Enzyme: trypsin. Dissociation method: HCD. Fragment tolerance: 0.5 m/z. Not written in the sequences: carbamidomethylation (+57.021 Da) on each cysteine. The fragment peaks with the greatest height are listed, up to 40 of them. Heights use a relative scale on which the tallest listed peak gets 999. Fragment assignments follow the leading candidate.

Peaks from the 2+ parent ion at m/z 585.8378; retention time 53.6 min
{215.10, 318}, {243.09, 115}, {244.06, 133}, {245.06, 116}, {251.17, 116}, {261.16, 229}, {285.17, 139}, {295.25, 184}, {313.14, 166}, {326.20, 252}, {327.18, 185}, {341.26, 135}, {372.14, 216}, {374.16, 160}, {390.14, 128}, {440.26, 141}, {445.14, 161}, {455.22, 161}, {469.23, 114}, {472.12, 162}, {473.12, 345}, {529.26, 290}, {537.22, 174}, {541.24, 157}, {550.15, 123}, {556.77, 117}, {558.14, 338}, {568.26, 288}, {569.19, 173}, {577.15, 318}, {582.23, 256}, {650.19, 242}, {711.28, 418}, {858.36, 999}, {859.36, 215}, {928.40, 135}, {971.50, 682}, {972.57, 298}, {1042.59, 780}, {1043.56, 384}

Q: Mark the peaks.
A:
285.17 → a3
295.25 → b5++ or b3-H2O
313.14 → b3
469.23 → y3
577.15 → p-H2O++
582.23 → y4
711.28 → y5
858.36 → y6
859.36 → y6 M+1
971.50 → y7
972.57 → y7 M+1
1042.59 → y8
1043.56 → y8 M+1

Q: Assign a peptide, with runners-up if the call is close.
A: KAIFELFFR, 99%

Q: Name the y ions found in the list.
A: y3, y4, y5, y6, y7 and y8.

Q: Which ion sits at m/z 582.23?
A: The peak at m/z 582.23 is y4: the last 4 residues (LFFR), charge 1+.